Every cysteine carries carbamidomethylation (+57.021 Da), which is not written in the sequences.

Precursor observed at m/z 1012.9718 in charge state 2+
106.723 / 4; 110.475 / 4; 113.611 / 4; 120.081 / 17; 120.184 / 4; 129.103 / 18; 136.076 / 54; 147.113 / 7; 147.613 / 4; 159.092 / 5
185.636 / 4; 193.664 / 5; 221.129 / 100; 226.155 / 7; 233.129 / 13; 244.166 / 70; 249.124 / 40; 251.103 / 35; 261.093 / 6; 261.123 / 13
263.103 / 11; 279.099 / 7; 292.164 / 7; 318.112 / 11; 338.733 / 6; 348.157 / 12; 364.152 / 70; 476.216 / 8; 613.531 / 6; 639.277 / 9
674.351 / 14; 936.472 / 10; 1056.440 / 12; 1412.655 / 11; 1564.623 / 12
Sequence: TFDYSPYSQYVGMEIPK (prob. 90%)
PTMs: none
Theoretical neutral mass: 2023.9237 Da
Bond coverage: 5 of 16
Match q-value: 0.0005
Neutral mass: 2023.929 Da
Stretches of unproven order: T1-F2, Y4-V11, G12-I15
What each peak is:
ion	m/z
immonium F	120.081
y(1)-H2O+	129.103
immonium Y	136.076
y(1)+	147.113
a(2)+	221.129
y(2)-H2O+	226.155
int PY-CO	233.129
y(2)+	244.166
b(2)+	249.124
int YS	251.103
int ME	261.093
int PY	261.123
int FD	263.103
int DY	279.099
int GME	318.112
int YSP	348.157
b(3)+	364.152
int PYSQ	476.216
int PYSQY	639.277
y(6)+	674.351

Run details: The sample: organism: Treponema pedis; material: cell pellet. Protein digestion was performed with trypsin. Data were collected on Q Exactive.